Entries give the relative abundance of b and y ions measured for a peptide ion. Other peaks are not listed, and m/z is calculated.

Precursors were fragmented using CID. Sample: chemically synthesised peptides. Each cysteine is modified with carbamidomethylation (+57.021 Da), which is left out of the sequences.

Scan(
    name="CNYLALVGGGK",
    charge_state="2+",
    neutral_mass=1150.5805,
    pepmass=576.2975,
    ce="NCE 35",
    peak_list=[(204.134,2,"y2"),(261.156,9,"y3"),(275.081,32,"b2"),(318.177,51,"y4"),(357.729,1,"y8^2+"),(417.246,35,"y5"),(438.144,62,"b3"),(439.261,12,"y9^2+"),(496.282,1,"y10^2+"),(530.330,54,"y6"),(551.228,22,"b4"),(601.367,100,"y7"),(622.265,12,"b5"),(714.451,87,"y8"),(735.349,10,"b6"),(834.418,13,"b7"),(877.514,67,"y9"),(891.439,5,"b8"),(948.461,2,"b9"),(991.557,3,"y10"),(1005.482,4,"b10")]
)

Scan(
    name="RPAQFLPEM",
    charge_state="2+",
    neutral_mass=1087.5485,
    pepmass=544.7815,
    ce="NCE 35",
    peak_list=[(227.132,15,"b4^2+"),(254.161,2,"b2"),(279.101,2,"y2"),(300.666,4,"b5^2+"),(357.208,2,"b6^2+"),(376.154,80,"y3"),(405.735,8,"b7^2+"),(453.257,4,"b4"),(470.256,9,"b8^2+"),(489.238,4,"y4"),(600.325,4,"b5"),(636.306,1,"y5"),(713.409,100,"b6"),(835.402,1,"y7"),(939.505,10,"b8")]
)

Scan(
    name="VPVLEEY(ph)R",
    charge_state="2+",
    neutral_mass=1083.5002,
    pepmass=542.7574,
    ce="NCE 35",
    peak_list=[(197.128,8,"b2"),(296.197,6,"b3"),(409.281,7,"b4"),(418.149,13,"y2"),(444.697,5,"y6^2+"),(493.223,100,"y7^2+"),(667.366,7,"b6"),(676.234,13,"y4"),(789.318,36,"y5"),(888.386,21,"y6"),(985.439,4,"y7")]
)

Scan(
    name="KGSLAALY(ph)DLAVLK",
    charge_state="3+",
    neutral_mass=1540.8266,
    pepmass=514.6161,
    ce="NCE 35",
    peak_list=[(147.113,2,"y1"),(193.624,1,"b4^2+"),(229.142,1,"b5^2+"),(260.197,21,"y2"),(264.661,2,"b6^2+"),(272.197,2,"y5^2+"),(321.203,20,"b7^2+"),(329.710,3,"y6^2+"),(359.265,26,"y3"),(386.240,4,"b4"),(430.302,44,"y4"),(442.717,28,"b8^2+"),(451.225,21,"y7^2+"),(457.277,25,"b5"),(500.231,34,"b9^2+"),(507.767,38,"y8^2+"),(528.314,65,"b6"),(543.386,40,"y5"),(556.773,27,"b10^2+"),(578.804,2,"y10^2+"),(592.292,48,"b11^2+"),(635.346,1,"y11^2+"),(641.398,100,"b7"),(658.413,25,"y6"),(698.368,42,"b13^2+"),(707.373,6,"y13^2+"),(884.428,3,"b8"),(901.443,31,"y7"),(999.455,12,"b9"),(1014.527,1,"y8"),(1183.576,4,"b11")]
)

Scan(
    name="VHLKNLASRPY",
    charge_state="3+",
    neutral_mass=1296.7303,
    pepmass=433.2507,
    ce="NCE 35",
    peak_list=[(182.081,15,"y1"),(237.135,42,"b2"),(279.134,8,"y2"),(296.682,3,"b5^2+"),(297.156,3,"y5^2+"),(350.219,14,"b3"),(353.698,14,"y6^2+"),(388.742,29,"b7^2+"),(410.719,6,"y7^2+"),(474.767,14,"y8^2+"),(478.314,6,"b4"),(510.309,6,"b9^2+"),(522.267,100,"y4"),(531.309,89,"y9^2+"),(558.835,11,"b10^2+"),(592.357,9,"b5"),(593.304,52,"y5"),(599.838,28,"y10^2+"),(705.441,3,"b6"),(706.388,10,"y6"),(820.431,10,"y7")]
)